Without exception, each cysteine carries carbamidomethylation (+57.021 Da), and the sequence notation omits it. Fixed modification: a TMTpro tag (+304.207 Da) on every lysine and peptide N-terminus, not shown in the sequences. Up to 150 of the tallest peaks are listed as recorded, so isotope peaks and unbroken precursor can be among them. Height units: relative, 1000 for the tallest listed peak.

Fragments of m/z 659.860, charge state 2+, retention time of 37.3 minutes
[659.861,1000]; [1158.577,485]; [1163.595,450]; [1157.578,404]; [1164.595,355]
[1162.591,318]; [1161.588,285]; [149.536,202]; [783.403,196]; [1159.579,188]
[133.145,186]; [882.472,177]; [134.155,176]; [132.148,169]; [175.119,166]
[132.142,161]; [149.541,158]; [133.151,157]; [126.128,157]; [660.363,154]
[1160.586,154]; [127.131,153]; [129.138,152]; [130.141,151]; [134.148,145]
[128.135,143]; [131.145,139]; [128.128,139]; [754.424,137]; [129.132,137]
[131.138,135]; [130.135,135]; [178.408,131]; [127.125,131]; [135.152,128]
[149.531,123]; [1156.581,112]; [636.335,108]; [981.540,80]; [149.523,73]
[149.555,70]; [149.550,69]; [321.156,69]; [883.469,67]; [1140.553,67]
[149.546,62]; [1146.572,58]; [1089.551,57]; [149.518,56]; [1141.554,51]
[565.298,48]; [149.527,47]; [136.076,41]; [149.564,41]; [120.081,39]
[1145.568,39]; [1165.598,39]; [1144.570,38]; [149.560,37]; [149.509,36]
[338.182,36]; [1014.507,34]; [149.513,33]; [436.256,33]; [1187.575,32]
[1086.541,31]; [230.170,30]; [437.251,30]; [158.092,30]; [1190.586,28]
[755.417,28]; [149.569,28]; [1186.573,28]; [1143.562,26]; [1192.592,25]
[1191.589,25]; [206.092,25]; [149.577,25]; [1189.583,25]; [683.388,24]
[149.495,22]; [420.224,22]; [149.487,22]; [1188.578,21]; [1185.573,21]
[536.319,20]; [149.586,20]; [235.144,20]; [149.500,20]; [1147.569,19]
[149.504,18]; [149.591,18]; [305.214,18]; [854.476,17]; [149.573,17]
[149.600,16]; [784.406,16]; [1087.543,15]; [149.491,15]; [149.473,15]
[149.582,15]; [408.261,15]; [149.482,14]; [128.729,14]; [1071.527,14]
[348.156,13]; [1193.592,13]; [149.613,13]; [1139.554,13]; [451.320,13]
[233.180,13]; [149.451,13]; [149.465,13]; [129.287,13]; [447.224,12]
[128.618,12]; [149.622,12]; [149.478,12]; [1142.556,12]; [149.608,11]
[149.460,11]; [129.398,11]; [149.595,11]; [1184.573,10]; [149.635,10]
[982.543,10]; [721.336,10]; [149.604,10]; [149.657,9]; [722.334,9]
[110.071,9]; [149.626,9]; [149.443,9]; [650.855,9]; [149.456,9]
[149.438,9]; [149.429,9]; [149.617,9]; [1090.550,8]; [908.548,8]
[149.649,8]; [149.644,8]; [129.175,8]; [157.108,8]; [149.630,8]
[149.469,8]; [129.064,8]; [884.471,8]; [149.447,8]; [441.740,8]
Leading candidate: MEAFVVYR (firm, 99%)
Modified residues: only the fixed ones
Elemental formula: C55[13C]7H96N12[15N]2O15S
Explained intensity: 50%
Bond coverage: 7 of 7
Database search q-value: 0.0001
Source protein: Prostaglandin reductase 1 (PTGR1, Q14914)
Residues the ladder does not order: none
Matched peaks: 120.081 Imm-F; 126.128 tag reporter; 127.125 tag reporter; 127.131 tag reporter; 128.128 tag reporter; 128.135 tag reporter; 129.132 tag reporter; 129.138 tag reporter; 130.135 tag reporter; 130.141 tag reporter; 131.138 tag reporter; 131.145 tag reporter; 132.142 tag reporter; 132.148 tag reporter; 133.145 tag reporter; 133.151 tag reporter; 134.148 tag reporter; 134.155 tag reporter; 135.152 tag reporter; 136.076 Imm-Y; 157.108 y1-H2O+; 158.092 y1-NH3+; 175.119 y1+; 305.214 whole tag; 321.156 y2-NH3+; 338.182 y2+; 348.156 EAF internal; 408.261 a1+; 420.224 y3-NH3+; 436.256 b1+; 437.251 y3+; 447.224 EAFV internal; 536.319 y4+; 565.298 b2+; 636.335 b3+; 650.855 precursor-H2O++; 659.861 precursor++; 660.363 precursor++ M+1; 683.388 y5+; 754.424 y6+; 783.403 b4+; 784.406 b4+ M+1; 854.476 a5+; 882.472 b5+; 883.469 b5+ M+1; 884.471 b5+ M+2; 981.540 b6+; 982.543 b6+ M+1

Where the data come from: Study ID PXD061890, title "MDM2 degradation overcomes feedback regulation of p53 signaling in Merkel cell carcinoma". The material is from Homo sapiens. Digestion was done with trypsin. Instrument: Orbitrap Fusion Lumos, HCD.